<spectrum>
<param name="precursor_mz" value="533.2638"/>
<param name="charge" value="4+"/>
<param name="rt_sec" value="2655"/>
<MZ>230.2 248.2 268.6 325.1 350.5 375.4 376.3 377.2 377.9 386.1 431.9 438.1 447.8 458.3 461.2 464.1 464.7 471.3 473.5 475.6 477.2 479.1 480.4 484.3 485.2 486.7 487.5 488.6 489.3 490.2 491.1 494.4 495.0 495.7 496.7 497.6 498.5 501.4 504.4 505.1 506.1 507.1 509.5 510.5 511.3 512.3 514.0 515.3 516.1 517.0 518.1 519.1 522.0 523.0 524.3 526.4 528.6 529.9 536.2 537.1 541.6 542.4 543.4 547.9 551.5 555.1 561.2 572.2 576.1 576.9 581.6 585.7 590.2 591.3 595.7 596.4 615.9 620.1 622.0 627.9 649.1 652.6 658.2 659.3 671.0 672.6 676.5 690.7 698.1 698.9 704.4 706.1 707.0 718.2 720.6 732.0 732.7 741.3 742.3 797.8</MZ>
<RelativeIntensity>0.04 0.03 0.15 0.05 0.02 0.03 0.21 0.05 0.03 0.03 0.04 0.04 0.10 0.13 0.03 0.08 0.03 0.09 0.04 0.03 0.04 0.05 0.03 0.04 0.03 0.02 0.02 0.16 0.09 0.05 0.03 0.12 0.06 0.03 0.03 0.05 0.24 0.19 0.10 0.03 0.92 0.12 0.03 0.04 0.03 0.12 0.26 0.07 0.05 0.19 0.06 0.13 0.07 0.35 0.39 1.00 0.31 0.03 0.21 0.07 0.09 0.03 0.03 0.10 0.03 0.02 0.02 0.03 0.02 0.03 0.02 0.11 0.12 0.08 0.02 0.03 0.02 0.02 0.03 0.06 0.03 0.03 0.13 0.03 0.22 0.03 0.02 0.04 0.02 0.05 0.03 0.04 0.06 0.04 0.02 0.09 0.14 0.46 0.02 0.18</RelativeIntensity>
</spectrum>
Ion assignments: 741.3 (b(10)(2+)), 528.6 (parent-18(4+)), 536.2 (y(2)), 376.3 (y(1)), 797.8 (b(11)(2+)), 494.4 (b(2)), 537.1 (y(2) M+1), 377.2 (y(1) M+1)
Best match: [+229.1629]-TYHPNC[+57.0215]FAC[+57.0215]TIC[+57.0215]K[+229.1629]
Conf.: probable, 95%
Modifications: a TMT 6/10/11-plex tag on the N-terminus, carbamidomethylation on C6, carbamidomethylation on C9, carbamidomethylation on C12 and a TMT 6/10/11-plex tag on K13
Calculated mass: 2129.0262 Da
Mass error: -0.1 ppm
Share of listed intensity explained: 16%
Bonds covered: 4 of 12
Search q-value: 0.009
Precursor neutral mass: 2129.026 Da
Order taken from the database: T1-Y2, H3-T10

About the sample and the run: In terms of species, the sample is from Mus musculus. The peptides come from proteins digested with trypsin. Acquired with CID fragmentation. The fragment scans are low resolution (about ±0.5 m/z).